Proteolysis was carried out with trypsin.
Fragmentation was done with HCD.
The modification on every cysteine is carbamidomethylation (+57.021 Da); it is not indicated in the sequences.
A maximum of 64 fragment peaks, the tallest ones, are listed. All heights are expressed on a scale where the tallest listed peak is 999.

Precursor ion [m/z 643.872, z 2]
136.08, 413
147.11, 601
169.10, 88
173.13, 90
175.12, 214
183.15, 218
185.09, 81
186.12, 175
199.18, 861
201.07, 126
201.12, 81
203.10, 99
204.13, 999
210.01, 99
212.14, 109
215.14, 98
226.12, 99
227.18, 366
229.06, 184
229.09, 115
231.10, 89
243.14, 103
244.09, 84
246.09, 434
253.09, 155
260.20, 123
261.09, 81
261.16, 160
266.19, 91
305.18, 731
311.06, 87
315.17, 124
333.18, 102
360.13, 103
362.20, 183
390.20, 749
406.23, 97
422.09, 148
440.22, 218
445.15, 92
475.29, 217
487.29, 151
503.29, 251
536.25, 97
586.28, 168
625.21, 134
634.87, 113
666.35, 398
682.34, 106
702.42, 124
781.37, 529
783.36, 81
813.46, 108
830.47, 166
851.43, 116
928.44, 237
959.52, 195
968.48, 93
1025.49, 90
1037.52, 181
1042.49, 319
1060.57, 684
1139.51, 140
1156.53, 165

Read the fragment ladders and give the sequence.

Precursor record: m/z 643.872 | charge 2+ | neutral mass 1285.729 Da.

The y-ion series, read from the C-terminus, with a start of 19.018 (water plus a proton):
y1 147.11: +128.09 = K
y2 261.16: +114.05 = N
y3 362.20: +101.04 = T
y4 475.29: +113.09 = L/I
y6 702.42: +227.13 = a gap that could be A + R, or L/I + N, or Q + V
y7 830.47: +128.05 = Q
y8 959.52: +129.05 = E
y9 1060.57: +101.05 = T
From the end of the y ladder to the whole peptide (MH+): 226.17 = tentatively L/I + L/I

From these steps alone: <226.17>TEQ<227.13>LTNK. Read L as L or I.

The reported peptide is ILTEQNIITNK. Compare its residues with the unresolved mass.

Gap 226.17 -> IL (226.168)
Gap 227.13 -> NI (227.127)
The whole peptide comes to 1285.724 Da, against 1285.729 measured.

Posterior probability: 0.99
Fragment ions: 147.11 -> y1+, 261.16 -> y2+, 362.20 -> y3+, 475.29 -> y4+, 702.42 -> y6+, 830.47 -> y7+, 959.52 -> y8+, 1060.57 -> y9+, 227.18 -> b2+, 813.46 -> y7-NH3+, 682.34 -> b6-NH3+, 199.18 -> a2+, 634.87 -> prec-H2O++
Likely also present: MNNFDYIGEGK, 2+, precursor 644.29. Ions: 204.13 -> y2+, 246.09 -> b2+, 333.18 -> y3+, 360.13 -> b3+, 390.20 -> y4+, 503.29 -> y5+, 666.35 -> y6+, 781.37 -> y7+, 928.44 -> y8+, 1042.49 -> y9+, 1156.53 -> y10+